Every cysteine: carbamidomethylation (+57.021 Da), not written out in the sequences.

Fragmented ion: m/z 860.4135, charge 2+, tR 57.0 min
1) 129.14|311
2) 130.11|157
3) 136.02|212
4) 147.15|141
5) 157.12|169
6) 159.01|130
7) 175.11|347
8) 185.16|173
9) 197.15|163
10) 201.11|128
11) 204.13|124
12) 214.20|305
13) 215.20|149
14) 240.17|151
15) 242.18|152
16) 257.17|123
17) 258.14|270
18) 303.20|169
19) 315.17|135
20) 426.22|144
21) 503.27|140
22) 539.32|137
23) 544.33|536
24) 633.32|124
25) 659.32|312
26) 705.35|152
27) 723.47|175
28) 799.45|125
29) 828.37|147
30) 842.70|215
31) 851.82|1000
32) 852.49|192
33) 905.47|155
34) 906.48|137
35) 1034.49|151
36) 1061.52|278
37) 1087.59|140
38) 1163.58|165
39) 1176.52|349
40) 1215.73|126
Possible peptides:
1. RNWNVEFDDAGAIGR, probability 90%
Modifications: none | Molecular formula: C74H110N24O24 | Calculated monoisotopic mass: 1718.8125 Da | Intensity explained: 46% | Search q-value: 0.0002 | Protein's organism: Mycolicibacterium smegmatis | Measured neutral mass: 1718.812 Da
Peak identities:
  129.14 a1+
  157.12 y1-H2O+
  159.01 immonium W
  175.11 y1+
  214.20 y2-H2O+
  544.33 y6+
  659.32 y7+
  799.45 b6+
  851.82 parent-H2O++
  1061.52 b8+
  1176.52 b9+

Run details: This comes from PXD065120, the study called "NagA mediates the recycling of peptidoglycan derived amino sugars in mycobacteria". Organism(s): Mycolicibacterium smegmatis. Digestion enzyme: trypsin. The instrument used was Orbitrap Fusion. Low-resolution MS/MS; allow 0.5 m/z on fragment masses.